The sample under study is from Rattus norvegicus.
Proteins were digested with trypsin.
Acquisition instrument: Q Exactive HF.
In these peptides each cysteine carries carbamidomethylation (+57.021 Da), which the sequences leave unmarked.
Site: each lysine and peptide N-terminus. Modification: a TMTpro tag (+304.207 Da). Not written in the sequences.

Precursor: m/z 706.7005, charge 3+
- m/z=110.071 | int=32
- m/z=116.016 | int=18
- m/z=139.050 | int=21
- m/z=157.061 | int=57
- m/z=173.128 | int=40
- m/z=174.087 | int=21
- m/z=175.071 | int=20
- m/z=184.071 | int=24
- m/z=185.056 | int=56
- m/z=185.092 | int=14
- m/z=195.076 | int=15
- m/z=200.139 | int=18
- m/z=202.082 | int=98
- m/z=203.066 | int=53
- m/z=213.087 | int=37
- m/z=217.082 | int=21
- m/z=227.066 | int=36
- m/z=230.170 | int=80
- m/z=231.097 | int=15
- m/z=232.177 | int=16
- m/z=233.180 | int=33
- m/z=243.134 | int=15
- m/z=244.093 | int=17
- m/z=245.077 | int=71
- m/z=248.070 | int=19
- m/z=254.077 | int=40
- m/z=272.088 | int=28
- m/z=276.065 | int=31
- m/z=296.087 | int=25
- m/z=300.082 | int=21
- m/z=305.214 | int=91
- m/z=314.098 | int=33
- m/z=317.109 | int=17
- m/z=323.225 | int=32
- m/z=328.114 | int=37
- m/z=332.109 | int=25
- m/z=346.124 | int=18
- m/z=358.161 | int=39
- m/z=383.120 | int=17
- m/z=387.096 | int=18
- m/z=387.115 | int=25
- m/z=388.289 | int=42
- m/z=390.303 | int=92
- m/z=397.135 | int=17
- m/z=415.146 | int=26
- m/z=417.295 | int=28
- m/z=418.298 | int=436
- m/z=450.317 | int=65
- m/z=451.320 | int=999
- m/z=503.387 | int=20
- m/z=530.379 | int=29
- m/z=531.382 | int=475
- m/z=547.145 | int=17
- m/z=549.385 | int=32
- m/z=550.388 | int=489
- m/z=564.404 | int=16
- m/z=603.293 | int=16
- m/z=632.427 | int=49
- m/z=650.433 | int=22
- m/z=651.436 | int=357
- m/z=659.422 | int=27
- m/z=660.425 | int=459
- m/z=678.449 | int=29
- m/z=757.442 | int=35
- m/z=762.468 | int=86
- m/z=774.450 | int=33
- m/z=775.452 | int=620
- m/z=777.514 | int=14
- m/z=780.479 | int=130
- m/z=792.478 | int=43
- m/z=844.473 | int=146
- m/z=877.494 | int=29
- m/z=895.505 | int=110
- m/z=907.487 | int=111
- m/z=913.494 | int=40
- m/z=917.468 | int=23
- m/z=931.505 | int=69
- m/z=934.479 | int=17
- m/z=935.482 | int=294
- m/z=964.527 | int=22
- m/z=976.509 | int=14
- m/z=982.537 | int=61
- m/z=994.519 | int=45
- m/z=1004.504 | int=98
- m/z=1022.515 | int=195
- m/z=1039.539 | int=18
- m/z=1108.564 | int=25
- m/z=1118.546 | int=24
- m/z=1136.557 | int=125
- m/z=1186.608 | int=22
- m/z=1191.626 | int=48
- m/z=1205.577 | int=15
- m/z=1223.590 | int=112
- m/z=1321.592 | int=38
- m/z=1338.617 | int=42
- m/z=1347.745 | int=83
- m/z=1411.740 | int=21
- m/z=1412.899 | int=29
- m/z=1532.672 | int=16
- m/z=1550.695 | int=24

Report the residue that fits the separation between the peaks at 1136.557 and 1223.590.
For a gap of 87.033, the match is serine (S), with residue mass 87.032.

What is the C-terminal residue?
It is lysine (K).

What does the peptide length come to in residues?
13 amino acid residues.

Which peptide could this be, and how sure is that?
1. IIEDCSNSDETVK [99%]

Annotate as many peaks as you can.
SN-CO internal (174.087); SD-CO internal (175.071); SN-H2O internal (184.071); SD-H2O internal (185.056); SN internal (202.082); SD internal (203.066); ET-H2O internal (213.087); ED-CO internal (217.082); ED-H2O internal (227.066); ET internal (231.097); IE internal (243.134); ED internal (245.077); CS internal (248.070); DC internal (276.065); cleaved tag (305.214); SDE-H2O internal (314.098); NSD internal (317.109); DET-H2O internal (328.114); SDE internal (332.109); DET internal (346.124); IED internal (358.161); a1 (390.303); b1 (418.298); y1 (451.320); a2 (503.387); b2 (531.382); y2 (550.388); a3 (632.427); y3 (651.436); b3 (660.425); b4-H2O (757.442); y4-H2O (762.468); b4 (775.452); y4 (780.479); y5-H2O (877.494); y5 (895.505); a5 (907.487); b5-H2O (917.468); b5 (935.482); y6-H2O (964.527); y6 (982.537); a6 (994.519); b6-H2O (1004.504); b6 (1022.515); a7 (1108.564); b7-H2O (1118.546); b7 (1136.557); b8-H2O (1205.577); b8 (1223.590); b9-NH3 (1321.592); b9 (1338.617); b11-H2O (1550.695)